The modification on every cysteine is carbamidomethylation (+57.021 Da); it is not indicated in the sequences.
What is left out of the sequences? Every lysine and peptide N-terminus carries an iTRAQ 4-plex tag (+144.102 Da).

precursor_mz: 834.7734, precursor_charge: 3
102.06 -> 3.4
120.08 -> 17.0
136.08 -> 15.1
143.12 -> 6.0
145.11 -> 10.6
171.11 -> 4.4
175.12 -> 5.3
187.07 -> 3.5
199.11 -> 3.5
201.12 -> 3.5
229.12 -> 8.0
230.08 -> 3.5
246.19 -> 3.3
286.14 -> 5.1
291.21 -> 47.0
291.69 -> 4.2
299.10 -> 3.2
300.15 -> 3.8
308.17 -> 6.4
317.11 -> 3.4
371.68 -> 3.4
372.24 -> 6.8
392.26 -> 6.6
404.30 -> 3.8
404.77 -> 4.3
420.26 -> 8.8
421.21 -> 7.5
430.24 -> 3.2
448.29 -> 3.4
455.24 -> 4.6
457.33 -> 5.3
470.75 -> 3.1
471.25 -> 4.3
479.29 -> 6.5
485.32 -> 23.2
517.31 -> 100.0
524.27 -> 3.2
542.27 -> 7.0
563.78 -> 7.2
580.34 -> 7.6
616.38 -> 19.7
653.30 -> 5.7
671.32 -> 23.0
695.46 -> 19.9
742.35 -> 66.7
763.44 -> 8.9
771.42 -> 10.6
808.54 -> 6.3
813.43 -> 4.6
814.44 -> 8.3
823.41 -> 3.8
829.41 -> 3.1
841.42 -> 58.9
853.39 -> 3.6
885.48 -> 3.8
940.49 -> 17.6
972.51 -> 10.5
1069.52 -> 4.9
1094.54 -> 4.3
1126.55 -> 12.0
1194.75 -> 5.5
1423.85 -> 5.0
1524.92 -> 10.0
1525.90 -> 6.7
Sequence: YFSEAVVEGLASDGGLFVPEK (almost certain, 99%)
Mods: only the fixed ones
Monoisotopic mass: 2501.2933 Da
Error: +2.0 ppm
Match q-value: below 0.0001
From protein: Threonine synthase-like 1 (Thnsl1, Q8BH55)
Protein positions: 250-270
Taxon: Mus musculus
Fragment assignments: [(102.06, "immonium E"), (120.08, "immonium F"), (136.08, "immonium Y"), (143.12, "AV-CO internal"), (145.11, "cleaved tag"), (171.11, "AV internal"), (187.07, "EG internal"), (201.12, "VE-CO internal"), (229.12, "VE internal"), (230.08, "DGG internal"), (286.14, "VEG internal"), (291.21, "y1"), (300.15, "EAV internal"), (308.17, "b1"), (317.11, "SDGG internal"), (420.26, "y2"), (455.24, "b2"), (517.31, "y3"), (524.27, "b3-H2O"), (542.27, "b3"), (616.38, "y4"), (653.30, "b4-H2O"), (671.32, "b4"), (742.35, "b5"), (763.44, "y5"), (813.43, "a6"), (823.41, "b6-H2O"), (841.42, "b6"), (940.49, "b7"), (972.51, "y18-NH3(2+)"), (1069.52, "b8"), (1126.55, "b9")]

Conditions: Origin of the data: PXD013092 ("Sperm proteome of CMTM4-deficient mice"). Taxonomy: Mus musculus. Cleaved with trypsin. Instrument = Q Exactive.